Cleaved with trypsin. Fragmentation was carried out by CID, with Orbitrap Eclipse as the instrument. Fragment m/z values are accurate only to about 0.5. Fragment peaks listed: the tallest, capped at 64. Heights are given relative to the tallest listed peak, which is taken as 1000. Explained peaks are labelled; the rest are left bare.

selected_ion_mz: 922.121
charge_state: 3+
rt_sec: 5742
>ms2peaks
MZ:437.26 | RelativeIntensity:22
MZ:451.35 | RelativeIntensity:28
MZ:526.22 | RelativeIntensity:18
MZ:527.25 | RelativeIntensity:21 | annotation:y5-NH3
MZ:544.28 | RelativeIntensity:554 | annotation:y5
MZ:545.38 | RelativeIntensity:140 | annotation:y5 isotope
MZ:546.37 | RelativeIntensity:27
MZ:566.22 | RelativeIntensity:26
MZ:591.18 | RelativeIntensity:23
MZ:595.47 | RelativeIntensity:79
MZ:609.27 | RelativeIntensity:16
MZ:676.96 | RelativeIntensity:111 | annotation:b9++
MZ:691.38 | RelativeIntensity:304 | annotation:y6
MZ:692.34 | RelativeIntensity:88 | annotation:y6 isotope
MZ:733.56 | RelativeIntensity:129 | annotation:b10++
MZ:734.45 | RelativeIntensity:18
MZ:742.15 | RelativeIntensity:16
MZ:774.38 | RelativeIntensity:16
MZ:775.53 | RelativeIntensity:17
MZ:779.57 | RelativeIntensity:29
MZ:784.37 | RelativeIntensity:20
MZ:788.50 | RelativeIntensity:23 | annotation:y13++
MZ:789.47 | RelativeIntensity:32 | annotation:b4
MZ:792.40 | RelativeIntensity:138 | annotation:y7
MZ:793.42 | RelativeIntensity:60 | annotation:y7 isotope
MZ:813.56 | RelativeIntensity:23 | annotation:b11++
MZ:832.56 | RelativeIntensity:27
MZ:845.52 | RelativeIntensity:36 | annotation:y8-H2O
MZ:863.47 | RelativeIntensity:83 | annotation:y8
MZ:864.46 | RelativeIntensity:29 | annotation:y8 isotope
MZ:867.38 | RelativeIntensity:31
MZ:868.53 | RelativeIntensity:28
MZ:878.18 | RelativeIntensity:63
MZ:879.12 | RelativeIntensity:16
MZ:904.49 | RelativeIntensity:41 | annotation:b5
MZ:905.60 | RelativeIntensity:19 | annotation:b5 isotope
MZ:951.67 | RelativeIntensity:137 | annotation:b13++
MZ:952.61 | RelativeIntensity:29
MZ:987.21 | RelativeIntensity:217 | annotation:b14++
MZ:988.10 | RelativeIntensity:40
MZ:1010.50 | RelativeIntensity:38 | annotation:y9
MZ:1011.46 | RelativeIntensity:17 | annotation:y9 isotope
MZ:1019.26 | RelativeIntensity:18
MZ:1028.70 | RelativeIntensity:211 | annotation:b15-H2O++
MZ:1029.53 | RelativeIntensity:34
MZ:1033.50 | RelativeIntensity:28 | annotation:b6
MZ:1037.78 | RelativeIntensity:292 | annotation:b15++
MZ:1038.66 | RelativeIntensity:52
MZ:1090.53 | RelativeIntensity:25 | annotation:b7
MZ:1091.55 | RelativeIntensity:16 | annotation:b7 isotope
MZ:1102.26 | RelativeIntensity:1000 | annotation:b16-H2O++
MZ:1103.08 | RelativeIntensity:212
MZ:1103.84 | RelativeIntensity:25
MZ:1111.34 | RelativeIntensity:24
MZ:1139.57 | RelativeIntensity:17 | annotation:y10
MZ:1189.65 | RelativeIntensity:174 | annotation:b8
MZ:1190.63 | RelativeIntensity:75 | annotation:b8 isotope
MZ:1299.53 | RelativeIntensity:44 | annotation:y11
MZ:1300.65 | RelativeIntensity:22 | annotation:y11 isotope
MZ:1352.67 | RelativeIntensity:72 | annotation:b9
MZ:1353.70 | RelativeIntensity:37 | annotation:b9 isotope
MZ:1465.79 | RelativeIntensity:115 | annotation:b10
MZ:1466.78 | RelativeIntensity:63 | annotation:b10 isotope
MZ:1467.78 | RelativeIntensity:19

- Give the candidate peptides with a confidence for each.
  (tmtpro)-LELEDEGVYIC(cam)EFATFPTGNR
Confidence: very strong, 99%

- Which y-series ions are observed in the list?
  y5, y6, y7, y8, y9, y10, y11 and y13.